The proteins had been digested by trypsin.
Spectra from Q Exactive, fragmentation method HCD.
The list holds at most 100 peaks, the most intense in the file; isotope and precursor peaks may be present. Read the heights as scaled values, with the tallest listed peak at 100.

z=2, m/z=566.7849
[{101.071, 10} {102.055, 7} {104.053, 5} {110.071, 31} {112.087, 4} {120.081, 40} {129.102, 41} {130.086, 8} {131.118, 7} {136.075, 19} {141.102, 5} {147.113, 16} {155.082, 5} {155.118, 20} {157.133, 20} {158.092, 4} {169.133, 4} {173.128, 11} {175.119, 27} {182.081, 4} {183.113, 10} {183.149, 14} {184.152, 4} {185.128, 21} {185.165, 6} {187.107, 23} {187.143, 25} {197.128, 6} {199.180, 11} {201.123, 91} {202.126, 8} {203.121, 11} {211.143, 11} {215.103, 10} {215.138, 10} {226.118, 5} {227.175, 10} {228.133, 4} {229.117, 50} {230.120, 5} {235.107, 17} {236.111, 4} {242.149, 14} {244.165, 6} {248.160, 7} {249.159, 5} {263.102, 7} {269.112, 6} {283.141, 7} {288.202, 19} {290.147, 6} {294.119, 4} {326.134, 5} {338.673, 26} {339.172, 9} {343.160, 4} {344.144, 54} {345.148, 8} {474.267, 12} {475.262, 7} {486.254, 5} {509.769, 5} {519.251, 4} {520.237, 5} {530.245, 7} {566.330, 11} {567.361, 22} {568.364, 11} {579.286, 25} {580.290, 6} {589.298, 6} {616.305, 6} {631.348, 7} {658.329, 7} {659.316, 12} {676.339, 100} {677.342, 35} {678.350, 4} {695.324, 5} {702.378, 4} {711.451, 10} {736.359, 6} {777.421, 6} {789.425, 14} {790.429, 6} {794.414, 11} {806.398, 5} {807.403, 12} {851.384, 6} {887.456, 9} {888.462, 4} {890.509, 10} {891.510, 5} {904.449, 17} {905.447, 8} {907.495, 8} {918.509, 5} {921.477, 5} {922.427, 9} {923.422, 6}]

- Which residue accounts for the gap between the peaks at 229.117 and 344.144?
  The interval measures 115.027 and matches aspartate (D), residue mass 115.027.

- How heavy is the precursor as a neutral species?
  In daltons, 1131.555, from (m/z − 1.00728) × 2.

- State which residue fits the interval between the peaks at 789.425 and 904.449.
  Observed difference: 115.024. Matching residue: aspartate (D). Residue mass: 115.027.

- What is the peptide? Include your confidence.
  DLDLPPYGSR
Match confidence: 99%

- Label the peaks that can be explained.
  676.34 → y6
201.12 → a2
344.14 → b3
229.12 → b2
677.34 → y6 13C
175.12 → y1
338.67 → y6^2
579.29 → y5
136.08 → immonium Y
904.45 → y8
789.43 → y7
659.32 → y6-NH3
339.17 → y6^2 13C
905.45 → y8 13C
345.15 → b3 13C
202.13 → a2 13C
658.33 → y6-H2O
580.29 → y5 13C
790.43 → y7 13C
290.15 → y5^2
230.12 → b2 13C
326.13 → b3-H2O
112.09 → immonium R-NH3
678.35 → y6 13C2
158.09 → y1-NH3

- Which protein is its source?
  Fl(2)d-associated complex component (Flacc, Q9VWN4), residues 356 to 365.